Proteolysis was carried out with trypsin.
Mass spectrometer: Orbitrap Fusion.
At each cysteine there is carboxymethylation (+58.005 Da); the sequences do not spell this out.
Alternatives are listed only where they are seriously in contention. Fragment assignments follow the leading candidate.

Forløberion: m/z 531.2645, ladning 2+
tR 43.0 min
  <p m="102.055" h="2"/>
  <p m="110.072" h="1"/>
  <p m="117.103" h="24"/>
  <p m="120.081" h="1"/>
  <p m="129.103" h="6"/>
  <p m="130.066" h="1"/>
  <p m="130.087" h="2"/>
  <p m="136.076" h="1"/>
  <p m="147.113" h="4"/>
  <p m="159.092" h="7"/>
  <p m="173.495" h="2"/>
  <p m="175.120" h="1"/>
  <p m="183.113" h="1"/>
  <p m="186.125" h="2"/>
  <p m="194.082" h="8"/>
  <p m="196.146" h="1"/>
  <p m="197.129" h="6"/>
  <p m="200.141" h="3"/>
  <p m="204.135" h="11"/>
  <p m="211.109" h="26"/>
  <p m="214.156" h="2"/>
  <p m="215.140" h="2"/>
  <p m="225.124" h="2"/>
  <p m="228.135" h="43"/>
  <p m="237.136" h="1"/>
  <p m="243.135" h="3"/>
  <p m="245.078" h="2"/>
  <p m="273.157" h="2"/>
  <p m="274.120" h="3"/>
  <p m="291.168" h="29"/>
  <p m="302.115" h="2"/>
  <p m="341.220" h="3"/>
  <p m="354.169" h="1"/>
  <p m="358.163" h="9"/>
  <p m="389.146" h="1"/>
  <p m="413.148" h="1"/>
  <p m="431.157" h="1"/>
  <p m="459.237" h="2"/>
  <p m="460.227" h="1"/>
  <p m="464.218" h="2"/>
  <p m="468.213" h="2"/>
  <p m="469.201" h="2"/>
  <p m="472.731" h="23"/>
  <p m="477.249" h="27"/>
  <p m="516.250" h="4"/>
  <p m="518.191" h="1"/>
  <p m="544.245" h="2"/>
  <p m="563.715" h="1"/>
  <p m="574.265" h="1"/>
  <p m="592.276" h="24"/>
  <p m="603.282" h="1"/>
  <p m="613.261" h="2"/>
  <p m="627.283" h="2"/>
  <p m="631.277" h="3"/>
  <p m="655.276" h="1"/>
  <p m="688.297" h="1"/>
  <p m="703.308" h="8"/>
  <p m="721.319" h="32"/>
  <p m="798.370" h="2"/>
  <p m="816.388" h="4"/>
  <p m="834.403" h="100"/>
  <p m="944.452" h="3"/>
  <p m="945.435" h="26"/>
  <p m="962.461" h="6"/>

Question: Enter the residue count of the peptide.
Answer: Number of residues: 9.

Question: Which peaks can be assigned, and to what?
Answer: 147.113: y1 +K, 204.135: y2 +G, 291.168: y3 +S, 477.249: y4 +W, 592.276: y5 +D, 721.319: y6 +E, 834.403: y7 +L, 962.461: y8 +Q, 228.135: b2 +VQ, 341.220: b3 +L, 129.103: y1-H2O, 130.087: y1-NH3, 186.125: y2-H2O, 273.157: y3-H2O, 459.237: y4-H2O, 460.227: y4-NH3, 574.265: y5-H2O, 703.308: y6-H2O, 816.388: y7-H2O, 944.452: y8-H2O, 945.435: y8-NH3, 472.731: y8-H2O(2+), 211.109: b2-NH3, 200.141: a2, 215.140: internal LE-CO, 225.124: internal LE-H2O, 243.135: internal LE, 245.078: internal ED, 274.120: internal WS, 302.115: internal DW, 358.163: internal LED, 389.146: internal DWS, 413.148: internal EDW-H2O, 431.157: internal EDW, 518.191: internal EDWS, 544.245: internal LEDW, 102.055: E immonium, 159.092: W immonium

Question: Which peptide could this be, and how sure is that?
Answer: {"VQLEDWSGK": 0.99}

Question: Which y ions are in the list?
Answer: y1, y2, y3, y4, y5, y6, y7 and y8.

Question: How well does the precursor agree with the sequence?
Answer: The calculated m/z equals 531.2667; accordingly, the error equals -4.2 ppm.